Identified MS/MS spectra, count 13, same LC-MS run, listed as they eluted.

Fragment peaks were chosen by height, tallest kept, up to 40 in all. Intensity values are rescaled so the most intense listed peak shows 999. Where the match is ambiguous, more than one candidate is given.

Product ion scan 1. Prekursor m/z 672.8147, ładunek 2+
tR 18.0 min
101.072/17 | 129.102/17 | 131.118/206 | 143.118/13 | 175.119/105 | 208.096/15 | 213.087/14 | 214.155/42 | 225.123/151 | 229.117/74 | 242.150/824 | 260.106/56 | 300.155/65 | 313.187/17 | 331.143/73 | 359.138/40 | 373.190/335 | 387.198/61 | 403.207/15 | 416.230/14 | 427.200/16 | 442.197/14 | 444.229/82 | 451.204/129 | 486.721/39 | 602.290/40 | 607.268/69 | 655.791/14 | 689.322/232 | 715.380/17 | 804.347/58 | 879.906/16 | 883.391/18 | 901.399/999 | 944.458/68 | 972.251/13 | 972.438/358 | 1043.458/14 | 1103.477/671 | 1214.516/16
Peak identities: [(175.119, "y1"), (387.198, "y3"), (602.290, "y6"), (689.322, "y7"), (804.347, "y8"), (901.399, "y9"), (451.204, "y9++"), (972.438, "y10"), (486.721, "y10++"), (1103.477, "y11"), (242.150, "b2"), (373.190, "b3"), (444.229, "b4"), (883.391, "y9-H2O"), (442.197, "y9-H2O++"), (1214.516, "y12-NH3"), (607.268, "y12-H2O++"), (225.123, "b2-NH3"), (427.200, "b4-NH3"), (214.155, "a2"), (416.230, "a4"), (213.087, "int PD"), (260.106, "int QM"), (331.143, "int QMA"), (101.072, "immonium Q")]
Proposed peptide: IQMAPDSGGTPDR
Conf.: almost certain, 99%
Elemental formula: C54H89N17O21S; Intensity explained: 88%

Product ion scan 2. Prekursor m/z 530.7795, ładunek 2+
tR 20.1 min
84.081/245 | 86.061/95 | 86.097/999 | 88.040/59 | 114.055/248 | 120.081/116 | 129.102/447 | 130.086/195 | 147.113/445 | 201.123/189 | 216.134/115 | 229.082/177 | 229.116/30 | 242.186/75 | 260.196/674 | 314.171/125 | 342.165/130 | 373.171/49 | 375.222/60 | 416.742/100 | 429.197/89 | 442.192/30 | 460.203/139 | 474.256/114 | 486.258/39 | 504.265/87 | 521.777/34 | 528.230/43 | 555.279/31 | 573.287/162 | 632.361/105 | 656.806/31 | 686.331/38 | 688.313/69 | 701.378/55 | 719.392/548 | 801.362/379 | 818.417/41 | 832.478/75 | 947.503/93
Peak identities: [(147.113, "y1"), (260.196, "y2"), (375.222, "y3"), (504.265, "y4"), (632.361, "y5"), (719.392, "y6"), (832.478, "y7"), (416.742, "y7++"), (947.503, "y8"), (474.256, "y8++"), (114.055, "b1"), (229.082, "b2"), (342.165, "b3"), (429.197, "b4"), (686.331, "b6"), (801.362, "b7"), (129.102, "y1-H2O"), (130.086, "y1-NH3"), (242.186, "y2-H2O"), (486.258, "y4-H2O"), (701.378, "y6-H2O"), (86.061, "a1"), (314.171, "a3"), (521.777, "parent-H2O++"), (201.123, "int IS"), (216.134, "int SK"), (229.116, "int DI"), (373.171, "int KED"), (460.203, "int SKED"), (84.081, "immonium K-NH3"), (86.097, "immonium L/I"), (88.040, "immonium D")]
Proposed peptide: (+42.01)-ADISKEDLK
Conf.: almost certain, 99%
Elemental formula: C45H77N11O18; Intensity explained: 92%

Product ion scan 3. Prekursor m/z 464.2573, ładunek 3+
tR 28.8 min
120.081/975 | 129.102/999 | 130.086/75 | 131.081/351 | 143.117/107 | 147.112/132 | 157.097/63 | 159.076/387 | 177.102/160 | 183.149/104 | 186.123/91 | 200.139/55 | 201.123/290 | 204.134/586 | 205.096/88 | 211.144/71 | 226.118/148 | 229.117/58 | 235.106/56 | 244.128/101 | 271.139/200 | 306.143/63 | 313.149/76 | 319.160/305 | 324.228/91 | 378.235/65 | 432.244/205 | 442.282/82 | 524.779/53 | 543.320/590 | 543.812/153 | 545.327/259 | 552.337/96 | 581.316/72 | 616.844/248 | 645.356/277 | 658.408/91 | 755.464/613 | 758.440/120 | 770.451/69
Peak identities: [(147.112, "y1"), (204.134, "y2"), (319.160, "y3"), (432.244, "y4"), (545.327, "y5"), (658.408, "y6"), (755.464, "y7"), (378.235, "y7++"), (442.282, "y8++"), (616.844, "y11++"), (645.356, "y12++"), (159.076, "b2"), (306.143, "b3"), (129.102, "y1-H2O"), (130.086, "y1-NH3"), (186.123, "y2-H2O"), (131.081, "a2"), (177.102, "int GF-CO"), (183.149, "int PI-CO"), (201.123, "int ID-CO"), (205.096, "int GF"), (211.144, "int PI"), (229.117, "int ID"), (235.106, "int FS"), (244.128, "int DK"), (324.228, "int PIL"), (552.337, "int PILID"), (120.081, "immonium F")]
Proposed peptide: TGFSDKPILIDGK
Conf.: almost certain, 99%
Elemental formula: C63H103N15O20; Intensity explained: 80%

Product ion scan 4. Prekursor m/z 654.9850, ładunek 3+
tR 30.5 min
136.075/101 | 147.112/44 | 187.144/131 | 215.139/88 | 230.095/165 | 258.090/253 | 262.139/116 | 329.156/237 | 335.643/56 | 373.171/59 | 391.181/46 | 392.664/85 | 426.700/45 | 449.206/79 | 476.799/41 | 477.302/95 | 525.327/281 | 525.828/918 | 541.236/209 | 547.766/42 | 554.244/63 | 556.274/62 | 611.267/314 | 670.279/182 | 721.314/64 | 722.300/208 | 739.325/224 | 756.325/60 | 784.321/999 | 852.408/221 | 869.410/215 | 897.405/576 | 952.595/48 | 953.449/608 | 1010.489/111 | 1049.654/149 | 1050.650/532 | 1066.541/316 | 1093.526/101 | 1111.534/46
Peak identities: [(147.112, "y1"), (262.139, "y2"), (391.181, "y3"), (554.244, "y4"), (611.267, "y5"), (739.325, "y6"), (852.408, "y7"), (953.449, "y8"), (1066.541, "y9"), (329.156, "b3"), (541.236, "b5"), (670.279, "b6"), (335.643, "b6++"), (784.321, "b7"), (392.664, "b7++"), (897.405, "b8"), (449.206, "b8++"), (1010.489, "b9"), (1111.534, "b10"), (556.274, "b10++"), (373.171, "y3-H2O"), (721.314, "y6-H2O"), (722.300, "y6-NH3"), (1093.526, "b10-H2O"), (756.325, "a7"), (869.410, "a8"), (187.144, "int IT-CO"), (215.139, "int IT"), (136.075, "immonium Y")]
Proposed peptide: RGDPDENIITIQGYEDK
Conf.: almost certain, 99%
Elemental formula: C83H131N23O32; Intensity explained: 69%

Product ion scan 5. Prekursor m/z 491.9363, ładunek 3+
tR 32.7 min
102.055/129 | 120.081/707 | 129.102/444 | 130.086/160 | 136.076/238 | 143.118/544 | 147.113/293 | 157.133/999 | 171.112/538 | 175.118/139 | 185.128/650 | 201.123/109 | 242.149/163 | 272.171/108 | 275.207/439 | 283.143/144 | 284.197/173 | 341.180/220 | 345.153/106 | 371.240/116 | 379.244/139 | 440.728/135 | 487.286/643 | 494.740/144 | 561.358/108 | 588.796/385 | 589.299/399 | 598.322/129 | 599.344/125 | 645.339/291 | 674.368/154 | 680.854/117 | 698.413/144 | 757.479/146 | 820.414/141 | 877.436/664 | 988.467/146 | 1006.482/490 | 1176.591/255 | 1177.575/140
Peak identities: [(147.113, "y1"), (275.207, "y2"), (487.286, "y4"), (820.414, "y7"), (877.436, "y8"), (1006.482, "y9"), (1176.591, "y11"), (588.796, "y11++"), (645.339, "y12++"), (680.854, "y13++"), (185.128, "b2"), (129.102, "y1-H2O"), (130.086, "y1-NH3"), (598.322, "y5-H2O"), (988.467, "y9-H2O"), (494.740, "y9-H2O++"), (157.133, "a2"), (143.118, "int IG-CO"), (171.112, "int IG"), (242.149, "int AIG"), (284.197, "int IGI"), (341.180, "int PDK"), (102.055, "immonium E"), (120.081, "immonium F"), (589.299, "y11++ M+1")]
Proposed peptide: LAIGIEGGFEPDKK
Conf.: almost certain, 99%
Elemental formula: C67H108N16O21; Intensity explained: 82%

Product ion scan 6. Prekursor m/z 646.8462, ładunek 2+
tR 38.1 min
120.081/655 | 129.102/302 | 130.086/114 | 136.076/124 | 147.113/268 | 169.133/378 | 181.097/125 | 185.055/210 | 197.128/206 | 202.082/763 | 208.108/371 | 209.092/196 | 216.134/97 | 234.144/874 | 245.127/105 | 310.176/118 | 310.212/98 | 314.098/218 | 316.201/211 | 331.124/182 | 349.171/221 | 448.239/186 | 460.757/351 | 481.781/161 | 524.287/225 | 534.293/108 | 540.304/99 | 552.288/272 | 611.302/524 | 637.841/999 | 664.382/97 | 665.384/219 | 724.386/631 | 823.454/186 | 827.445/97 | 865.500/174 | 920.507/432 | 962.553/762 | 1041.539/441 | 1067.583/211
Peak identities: [(147.113, "y1"), (234.144, "y2"), (349.171, "y3"), (448.239, "y4"), (611.302, "y5"), (724.386, "y6"), (823.454, "y7"), (920.507, "y8"), (460.757, "y8++"), (1067.583, "y9"), (534.293, "y9++"), (129.102, "y1-H2O"), (130.086, "y1-NH3"), (216.134, "y2-H2O"), (208.108, "b2-H2O"), (209.092, "b2-NH3"), (664.382, "b6-H2O"), (827.445, "b7-H2O"), (1041.539, "b9-H2O"), (637.841, "parent-H2O++"), (169.133, "int PV-CO"), (197.128, "int PV"), (245.127, "int PF"), (310.212, "int PVI"), (120.081, "immonium F"), (136.076, "immonium Y")]
Proposed peptide: QPFPVIYVDSK
Conf.: almost certain, 99%
Elemental formula: C62H93N13O17; Intensity explained: 69%

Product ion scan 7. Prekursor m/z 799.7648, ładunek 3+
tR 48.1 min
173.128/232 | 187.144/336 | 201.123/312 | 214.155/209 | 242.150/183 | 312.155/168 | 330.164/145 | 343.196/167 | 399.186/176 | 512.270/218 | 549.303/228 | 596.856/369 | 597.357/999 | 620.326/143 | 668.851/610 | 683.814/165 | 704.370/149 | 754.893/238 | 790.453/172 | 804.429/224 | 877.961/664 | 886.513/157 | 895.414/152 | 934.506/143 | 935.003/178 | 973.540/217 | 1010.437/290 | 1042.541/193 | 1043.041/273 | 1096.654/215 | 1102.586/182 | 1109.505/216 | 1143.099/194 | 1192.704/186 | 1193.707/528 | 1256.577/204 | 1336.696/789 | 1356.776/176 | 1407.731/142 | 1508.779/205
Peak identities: [(886.513, "y9"), (973.540, "y10"), (1102.586, "y11"), (620.326, "y12++"), (1336.696, "y13"), (668.851, "y13++"), (1407.731, "y14"), (704.370, "y14++"), (1508.779, "y15"), (754.893, "y15++"), (804.429, "y16++"), (877.961, "y17++"), (934.506, "y18++"), (1042.541, "y20++"), (201.123, "b2"), (512.270, "b5-H2O"), (173.128, "a2"), (312.155, "int IDT-H2O"), (330.164, "int IDT"), (935.003, "y18++ M+1"), (1043.041, "y20++ M+1")]
Proposed peptide: ISIDTIFVTAPHESTGGIIGVNR
Conf.: almost certain, 99%
Elemental formula: C106H173N29O34; Intensity explained: 52%
Likely also present: TIQFVDWC(+57.02)PTGFK (2+), giving b3 343.196, y5 549.303, y7 895.414, y8 1010.437, y9 1109.505, y10 1256.577

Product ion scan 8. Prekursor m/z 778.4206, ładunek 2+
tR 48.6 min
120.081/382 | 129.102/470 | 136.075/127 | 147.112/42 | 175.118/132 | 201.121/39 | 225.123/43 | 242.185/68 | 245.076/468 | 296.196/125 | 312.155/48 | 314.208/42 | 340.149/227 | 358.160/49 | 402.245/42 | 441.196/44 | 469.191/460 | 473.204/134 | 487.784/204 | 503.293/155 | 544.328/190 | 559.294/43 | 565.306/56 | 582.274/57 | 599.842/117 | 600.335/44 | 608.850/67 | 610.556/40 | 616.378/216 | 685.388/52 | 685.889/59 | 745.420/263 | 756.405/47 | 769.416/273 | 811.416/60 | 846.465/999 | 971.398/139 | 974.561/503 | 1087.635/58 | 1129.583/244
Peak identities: [(175.118, "y1"), (402.245, "y3"), (503.293, "y4"), (616.378, "y5"), (745.420, "y6"), (846.465, "y7"), (974.561, "y8"), (487.784, "y8++"), (1087.635, "y9"), (544.328, "y9++"), (608.850, "y10++"), (225.123, "b2"), (340.149, "b3"), (469.191, "b4"), (582.274, "b5"), (811.416, "b7"), (599.842, "y10-H2O++"), (600.335, "y10-NH3++"), (312.155, "a3"), (441.196, "a4"), (769.416, "parent-H2O++"), (242.185, "int LK"), (245.076, "int DE"), (358.160, "int LDE")]
Proposed peptide: (-17.03)-QLDELKTELTNLR
Conf.: almost certain, 99%
Elemental formula: C67H114N18O24; Intensity explained: 70%

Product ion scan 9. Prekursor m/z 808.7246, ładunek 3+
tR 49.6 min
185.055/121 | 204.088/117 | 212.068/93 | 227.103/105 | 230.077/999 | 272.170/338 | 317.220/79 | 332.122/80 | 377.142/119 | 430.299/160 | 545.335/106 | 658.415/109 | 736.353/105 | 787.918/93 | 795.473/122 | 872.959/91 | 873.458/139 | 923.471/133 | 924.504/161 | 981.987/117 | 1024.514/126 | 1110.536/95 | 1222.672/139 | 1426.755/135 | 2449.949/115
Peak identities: [(317.220, "y3"), (430.299, "y4"), (545.335, "y5"), (658.415, "y6"), (795.473, "y7"), (924.504, "y8"), (1222.672, "y11"), (1426.755, "y13"), (872.959, "y16++"), (923.471, "y17++"), (1024.514, "y19++"), (230.077, "b2"), (377.142, "b3"), (212.068, "b2-H2O"), (873.458, "y16++ M+1")]
Proposed peptide: DNFSDTGNFGFGIQEHIDLGIK
Conf.: almost certain, 99%
Elemental formula: C108H158N28O36; Intensity explained: 68%

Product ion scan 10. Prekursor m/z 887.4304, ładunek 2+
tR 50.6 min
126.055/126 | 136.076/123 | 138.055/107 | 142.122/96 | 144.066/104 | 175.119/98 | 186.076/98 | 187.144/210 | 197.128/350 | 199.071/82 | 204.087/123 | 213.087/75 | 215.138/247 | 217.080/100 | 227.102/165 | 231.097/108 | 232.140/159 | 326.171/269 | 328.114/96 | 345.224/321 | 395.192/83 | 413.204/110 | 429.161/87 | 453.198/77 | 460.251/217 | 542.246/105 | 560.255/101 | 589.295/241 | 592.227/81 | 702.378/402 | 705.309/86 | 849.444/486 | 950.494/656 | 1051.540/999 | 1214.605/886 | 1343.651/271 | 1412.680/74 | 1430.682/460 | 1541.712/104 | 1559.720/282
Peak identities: [(175.119, "y1"), (232.140, "y2"), (345.224, "y3"), (460.251, "y4"), (589.295, "y5"), (702.378, "y6"), (849.444, "y7"), (950.494, "y8"), (1051.540, "y9"), (1214.605, "y10"), (1343.651, "y11"), (1430.682, "y12"), (1559.720, "y13"), (215.138, "b2"), (560.255, "b5"), (1412.680, "y12-H2O"), (1541.712, "y13-H2O"), (197.128, "b2-H2O"), (326.171, "b3-H2O"), (413.204, "b4-H2O"), (542.246, "b5-H2O"), (705.309, "b6-H2O"), (187.144, "a2"), (199.071, "int ES-H2O"), (213.087, "int TE-H2O"), (217.080, "int ES"), (231.097, "int TE"), (136.076, "immonium Y")]
Proposed peptide: LTESEYTTFLEDLGR
Conf.: almost certain, 99%
Elemental formula: C78H120N18O29; Intensity explained: 86%

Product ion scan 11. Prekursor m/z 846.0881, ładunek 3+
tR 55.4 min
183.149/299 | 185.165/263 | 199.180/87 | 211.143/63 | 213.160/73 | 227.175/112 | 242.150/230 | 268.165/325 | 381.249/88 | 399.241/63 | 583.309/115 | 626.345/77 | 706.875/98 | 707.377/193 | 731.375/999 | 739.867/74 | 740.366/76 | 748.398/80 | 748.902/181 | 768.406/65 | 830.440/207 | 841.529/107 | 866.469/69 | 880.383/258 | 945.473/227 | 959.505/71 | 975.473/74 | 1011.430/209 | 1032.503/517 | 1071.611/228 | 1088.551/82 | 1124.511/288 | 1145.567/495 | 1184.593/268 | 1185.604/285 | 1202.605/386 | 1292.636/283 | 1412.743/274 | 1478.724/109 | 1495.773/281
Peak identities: [(731.375, "y7"), (830.440, "y8"), (945.473, "y9"), (1032.503, "y10"), (1202.605, "y12"), (1412.743, "y14"), (706.875, "y14++"), (880.383, "b7"), (1011.430, "b8"), (1124.511, "b9"), (1184.593, "y12-H2O"), (183.149, "int LP-CO"), (211.143, "int LP"), (242.150, "int QL"), (268.165, "int PIG"), (381.249, "int LPIG"), (583.309, "int PIGLSD"), (1185.604, "y12-H2O M+1")]
Proposed peptide: VYC(+57.02)ESQLMLPIGLSDVPGEAMVK
Conf.: highly likely, 90%
Elemental formula: C111H182N26O35S3; Intensity explained: 62%

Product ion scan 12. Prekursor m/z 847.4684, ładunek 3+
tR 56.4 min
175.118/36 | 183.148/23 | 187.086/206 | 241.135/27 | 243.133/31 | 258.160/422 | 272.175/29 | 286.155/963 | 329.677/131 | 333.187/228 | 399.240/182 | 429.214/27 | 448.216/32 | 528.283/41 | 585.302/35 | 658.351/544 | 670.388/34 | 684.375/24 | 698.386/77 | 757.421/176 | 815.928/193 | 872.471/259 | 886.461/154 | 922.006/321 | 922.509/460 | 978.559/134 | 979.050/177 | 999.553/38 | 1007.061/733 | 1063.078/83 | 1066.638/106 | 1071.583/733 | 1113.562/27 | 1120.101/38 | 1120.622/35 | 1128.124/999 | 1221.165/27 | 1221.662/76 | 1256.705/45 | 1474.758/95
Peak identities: [(175.118, "y1"), (333.187, "y3"), (448.216, "y4"), (658.351, "y6"), (329.677, "y6++"), (757.421, "y7"), (886.461, "y8"), (999.553, "y9"), (1474.758, "y13"), (815.928, "y14++"), (872.471, "y15++"), (922.006, "y16++"), (978.559, "y17++"), (1007.061, "y18++"), (1071.583, "y19++"), (1128.124, "y20++"), (1221.165, "y21++"), (286.155, "b2"), (399.240, "b3"), (528.283, "b4"), (585.302, "b5"), (698.386, "b6"), (1066.638, "b9"), (1063.078, "y19-NH3++"), (258.160, "a2"), (670.388, "a6"), (243.133, "int LE"), (429.214, "int WLE"), (922.509, "y16++ M+1"), (1221.662, "y21++ M+1")]
Proposed peptide: VWLEGLVLRPTYNLEVPLDSAR
Conf.: almost certain, 99%
Elemental formula: C117H186N30O33; Intensity explained: 92%

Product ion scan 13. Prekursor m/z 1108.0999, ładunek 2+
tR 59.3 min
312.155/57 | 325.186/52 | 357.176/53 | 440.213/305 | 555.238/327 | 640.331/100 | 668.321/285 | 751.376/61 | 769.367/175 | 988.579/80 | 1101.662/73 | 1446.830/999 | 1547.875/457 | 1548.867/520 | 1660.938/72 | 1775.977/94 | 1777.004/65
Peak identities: [(988.579, "y9"), (1101.662, "y10"), (1446.830, "y13"), (1547.875, "y14"), (1660.938, "y15"), (1775.977, "y16"), (312.155, "b3"), (440.213, "b4"), (555.238, "b5"), (668.321, "b6"), (769.367, "b7"), (640.331, "a6"), (325.186, "int PVQ"), (357.176, "int QDI"), (1548.867, "y14 M+1")]
Proposed peptide: DPVQDITPTFLTTQVLATVR
Conf.: highly likely, 90%
Elemental formula: C99H163N25O32; Intensity explained: 97%

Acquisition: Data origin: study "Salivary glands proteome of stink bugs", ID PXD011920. Conditions of this sample: material: salivary glands (mature females); extract: soluble protein, trypsin digest. Peptides were generated by digestion with trypsin. For these measurements the instrument was Q Exactive Plus.